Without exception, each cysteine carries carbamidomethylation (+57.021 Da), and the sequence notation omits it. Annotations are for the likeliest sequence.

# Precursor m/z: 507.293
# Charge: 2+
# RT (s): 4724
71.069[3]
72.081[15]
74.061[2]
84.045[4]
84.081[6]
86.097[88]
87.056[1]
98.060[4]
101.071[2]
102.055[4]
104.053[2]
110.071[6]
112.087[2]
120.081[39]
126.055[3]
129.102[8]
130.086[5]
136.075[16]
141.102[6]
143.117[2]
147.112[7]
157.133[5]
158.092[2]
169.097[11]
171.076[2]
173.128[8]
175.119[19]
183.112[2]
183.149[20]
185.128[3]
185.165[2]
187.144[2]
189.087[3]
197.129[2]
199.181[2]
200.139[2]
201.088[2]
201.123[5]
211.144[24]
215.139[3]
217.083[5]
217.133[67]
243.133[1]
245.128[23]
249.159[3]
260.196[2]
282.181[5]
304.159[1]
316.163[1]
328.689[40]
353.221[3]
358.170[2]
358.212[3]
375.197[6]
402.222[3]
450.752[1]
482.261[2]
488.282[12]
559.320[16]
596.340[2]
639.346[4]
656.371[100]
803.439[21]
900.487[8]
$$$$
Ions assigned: 175.119 y1+, 304.159 y2+, 375.197 y3+, 488.282 y4+, 559.320 y5+, 656.371 y6+, 328.689 y6++, 803.439 y7+, 402.222 y7++, 900.487 y8+, 450.752 y8++, 211.144 b2+, 358.212 b3+, 158.092 y1-NH3+, 358.170 y3-NH3+, 639.346 y6-NH3+, 183.149 a2+, 141.102 int PA-CO, 157.133 int AL-CO, 169.097 int PA, 185.128 int AL, 201.088 int AE, 217.133 int PF-CO, 245.128 int PF, 282.181 int PAL, 316.163 int FPA, 353.221 int PALA, 482.261 int PALAE, 84.045 immonium E-H2O, 86.097 immonium L/I, 102.055 immonium E, 112.087 immonium R-NH3, 120.081 immonium F
First choice: IPFPALAER (confident, 99%)
Modified residues: none | Elemental formula: C48H76N12O12 | Calculated mass: 1012.5706 Da | Bonds covered: 8 of 8 | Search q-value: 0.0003

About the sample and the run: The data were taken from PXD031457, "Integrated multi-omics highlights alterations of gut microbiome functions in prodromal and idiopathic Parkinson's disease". Conditions of this sample: organism: human gut metagenome; material: feces. Enzyme used for proteolysis: trypsin. For these measurements the instrument was Q Exactive HF.